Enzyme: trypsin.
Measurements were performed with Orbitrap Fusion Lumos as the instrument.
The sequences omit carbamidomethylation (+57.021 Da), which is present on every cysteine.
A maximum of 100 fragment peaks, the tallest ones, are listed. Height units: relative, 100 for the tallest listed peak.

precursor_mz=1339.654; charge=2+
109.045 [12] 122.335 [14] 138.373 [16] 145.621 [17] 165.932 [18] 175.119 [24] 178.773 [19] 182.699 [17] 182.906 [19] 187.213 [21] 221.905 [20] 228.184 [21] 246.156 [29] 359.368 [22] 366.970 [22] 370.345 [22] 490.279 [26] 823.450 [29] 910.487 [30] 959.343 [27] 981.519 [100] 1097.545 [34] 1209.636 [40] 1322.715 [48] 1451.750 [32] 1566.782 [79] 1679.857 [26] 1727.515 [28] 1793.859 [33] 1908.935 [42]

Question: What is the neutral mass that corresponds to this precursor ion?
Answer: 2677.293 Da = 2 × (m/z − 1.00728).

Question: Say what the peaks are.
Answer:
175.119 y1
246.156 y2
490.279 y4
823.450 y7
910.487 y8
981.519 y9
1209.636 y11
1322.715 y12
1451.750 y13
1566.782 y14
1679.857 y15
1908.935 y17
1097.545 y20^2

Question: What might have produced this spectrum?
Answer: IENQEGVDNIDEIIDASYGIMIAR (99%)

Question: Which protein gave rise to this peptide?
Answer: Pyruvate kinase (pyk, A0A2M8TLC7), residues 214 to 237 (not unique: other genes encoding it, 2).

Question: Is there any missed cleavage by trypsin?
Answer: It has none.

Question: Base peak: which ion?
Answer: That peak, m/z 981.519, is y9: the last 9 residues (ASYGIMIAR), charge 1+.